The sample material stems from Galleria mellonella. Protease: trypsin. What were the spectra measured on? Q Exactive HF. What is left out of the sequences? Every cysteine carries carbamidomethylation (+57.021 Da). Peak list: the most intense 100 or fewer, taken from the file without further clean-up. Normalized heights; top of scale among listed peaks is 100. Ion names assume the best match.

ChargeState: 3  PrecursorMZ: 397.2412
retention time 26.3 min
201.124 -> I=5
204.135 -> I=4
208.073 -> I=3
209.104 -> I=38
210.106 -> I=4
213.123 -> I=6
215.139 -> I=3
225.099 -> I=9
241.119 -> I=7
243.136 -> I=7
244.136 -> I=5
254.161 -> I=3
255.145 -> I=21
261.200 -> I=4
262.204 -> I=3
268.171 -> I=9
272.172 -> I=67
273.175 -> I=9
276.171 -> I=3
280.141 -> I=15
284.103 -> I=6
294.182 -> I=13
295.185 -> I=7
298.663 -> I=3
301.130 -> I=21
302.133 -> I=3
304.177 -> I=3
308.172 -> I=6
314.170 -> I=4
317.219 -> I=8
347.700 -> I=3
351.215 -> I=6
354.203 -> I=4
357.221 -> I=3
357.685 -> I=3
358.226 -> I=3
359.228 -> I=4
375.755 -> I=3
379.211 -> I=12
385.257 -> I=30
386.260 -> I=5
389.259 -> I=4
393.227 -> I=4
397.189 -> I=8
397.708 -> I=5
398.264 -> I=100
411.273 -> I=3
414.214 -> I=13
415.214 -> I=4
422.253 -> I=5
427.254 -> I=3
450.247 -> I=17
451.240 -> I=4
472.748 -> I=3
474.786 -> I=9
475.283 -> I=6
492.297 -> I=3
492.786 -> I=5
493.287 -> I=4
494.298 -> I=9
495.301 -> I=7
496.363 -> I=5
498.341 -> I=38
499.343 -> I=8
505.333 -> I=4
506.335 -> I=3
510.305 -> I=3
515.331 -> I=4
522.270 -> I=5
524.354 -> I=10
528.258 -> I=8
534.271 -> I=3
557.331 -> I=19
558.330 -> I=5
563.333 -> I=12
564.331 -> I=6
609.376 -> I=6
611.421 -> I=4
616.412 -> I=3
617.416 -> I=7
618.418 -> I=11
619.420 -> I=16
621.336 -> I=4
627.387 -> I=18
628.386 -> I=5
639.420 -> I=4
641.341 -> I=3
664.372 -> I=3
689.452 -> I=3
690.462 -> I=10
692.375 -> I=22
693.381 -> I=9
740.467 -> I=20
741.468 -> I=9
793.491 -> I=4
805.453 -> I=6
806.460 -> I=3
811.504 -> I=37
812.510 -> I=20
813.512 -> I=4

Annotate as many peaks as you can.
272.172 = y2 | 385.257 = y3 | 498.341 = y4 | 627.387 = y5 | 740.467 = y6 | 811.504 = y7 | 474.786 = y8 2+ | 510.305 = y9 2+ | 379.211 = b4 | 450.247 = b5 | 563.333 = b6 | 692.375 = b7 | 805.453 = b8 | 254.161 = y2-H2O | 255.145 = y2-NH3 | 609.376 = y5-H2O | 793.491 = y7-H2O | 351.215 = a4 | 422.253 = a5 | 209.104 = internal AH | 215.139 = internal LE-CO | 243.136 = internal LE | 280.141 = internal AHA | 308.172 = internal VAH | 314.170 = internal ALE | 393.227 = internal AHAL | 427.254 = internal ALEI | 210.106 = internal AH isotope | 273.175 = y2 isotope | 386.260 = y3 isotope | 475.283 = y8 2+ isotope | 499.343 = y4 isotope | 564.331 = b6 isotope | 628.386 = y5 isotope | 693.381 = b7 isotope | 741.468 = y6 isotope | 806.460 = b8 isotope | 812.510 = y7 isotope | 813.512 = y7 2nd isotope

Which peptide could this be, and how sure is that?
AVAHALEIIPR (99%)

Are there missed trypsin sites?
Missed cleavages: none.